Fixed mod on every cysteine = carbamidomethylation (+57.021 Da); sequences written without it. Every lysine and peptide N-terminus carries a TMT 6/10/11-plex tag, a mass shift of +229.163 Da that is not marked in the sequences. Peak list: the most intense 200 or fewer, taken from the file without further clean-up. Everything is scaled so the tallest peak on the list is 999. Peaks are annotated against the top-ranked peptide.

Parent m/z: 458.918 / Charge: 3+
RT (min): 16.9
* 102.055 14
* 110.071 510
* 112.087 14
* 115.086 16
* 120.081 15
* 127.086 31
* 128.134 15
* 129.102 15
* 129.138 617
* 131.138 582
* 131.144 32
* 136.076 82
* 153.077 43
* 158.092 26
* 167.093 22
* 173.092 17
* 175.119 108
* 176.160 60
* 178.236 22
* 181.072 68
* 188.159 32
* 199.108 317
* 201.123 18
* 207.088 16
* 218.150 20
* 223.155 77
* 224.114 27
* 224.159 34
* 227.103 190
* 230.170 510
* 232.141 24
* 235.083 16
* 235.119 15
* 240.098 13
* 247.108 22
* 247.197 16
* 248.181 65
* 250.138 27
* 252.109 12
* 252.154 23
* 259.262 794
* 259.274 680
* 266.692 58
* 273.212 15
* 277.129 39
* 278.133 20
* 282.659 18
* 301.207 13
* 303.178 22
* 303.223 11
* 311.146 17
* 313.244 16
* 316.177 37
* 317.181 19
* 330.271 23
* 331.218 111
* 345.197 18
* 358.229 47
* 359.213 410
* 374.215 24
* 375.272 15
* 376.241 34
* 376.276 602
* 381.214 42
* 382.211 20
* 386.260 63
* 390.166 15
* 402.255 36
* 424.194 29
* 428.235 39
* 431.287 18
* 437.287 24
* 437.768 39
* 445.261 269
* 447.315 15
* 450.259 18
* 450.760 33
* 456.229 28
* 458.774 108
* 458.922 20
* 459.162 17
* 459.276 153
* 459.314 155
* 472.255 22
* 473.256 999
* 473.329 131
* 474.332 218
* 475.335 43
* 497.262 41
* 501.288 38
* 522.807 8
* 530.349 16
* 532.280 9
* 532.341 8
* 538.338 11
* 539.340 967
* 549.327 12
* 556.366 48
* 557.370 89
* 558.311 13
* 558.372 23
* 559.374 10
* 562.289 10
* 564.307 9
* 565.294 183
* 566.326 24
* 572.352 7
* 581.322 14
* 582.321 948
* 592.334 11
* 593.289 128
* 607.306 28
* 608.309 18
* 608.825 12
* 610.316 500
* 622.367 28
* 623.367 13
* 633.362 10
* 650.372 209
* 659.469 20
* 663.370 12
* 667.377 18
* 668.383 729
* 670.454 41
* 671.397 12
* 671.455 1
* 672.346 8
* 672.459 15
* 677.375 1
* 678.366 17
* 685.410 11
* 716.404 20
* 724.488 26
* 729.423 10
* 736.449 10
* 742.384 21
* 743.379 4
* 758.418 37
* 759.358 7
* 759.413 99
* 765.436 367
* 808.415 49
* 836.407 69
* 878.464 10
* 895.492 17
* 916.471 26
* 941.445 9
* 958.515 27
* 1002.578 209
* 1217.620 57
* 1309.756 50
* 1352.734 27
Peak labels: y1 +K at 376.276, y2 +Y at 539.340, y3 +E at 668.383, y4 +P at 765.436, b1 +E at 359.213, b2 +N at 473.256, b3 +H at 610.316, b5 +PE at 836.407, y3-H2O at 650.372, y4-H2O++ at 374.215, b2-NH3 at 456.229, b3-NH3 at 593.289, a1 at 331.218, a2 at 445.261, a3 at 582.321, a5 at 808.415, precursor+++ at 458.922, internal PE-CO at 199.108, internal NH-CO at 224.114, internal PE at 227.103, internal HP at 235.119, internal NH at 252.109, internal PEY at 390.166, imm. E at 102.055, imm. H at 110.071, imm. Y at 136.076, cleaved tag at 230.170, reporter at 128.134, reporter at 129.138, reporter at 131.138, reporter at 131.144
Match: ENHPEYK (prob. 99%)
PTMs: only the fixed ones
Calculated mass: 1373.7345 Da
From protein: Teichoic acid poly(glycerol phosphate) polymerase (tagF, P13485)
Position in protein: 407-413
Taxon: Bacillus subtilis
Residues whose order the peaks leave open: none

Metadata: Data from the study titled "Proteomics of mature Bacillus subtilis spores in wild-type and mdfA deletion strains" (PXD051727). organism=Bacillus subtilis PY79. Conditions of this sample: strain: PY79; material: mature spores; extract: high pH reversed-phase peptide fraction; fraction: 2. Peptides were generated by digestion with trypsin. MS/MS acquired on Orbitrap Fusion.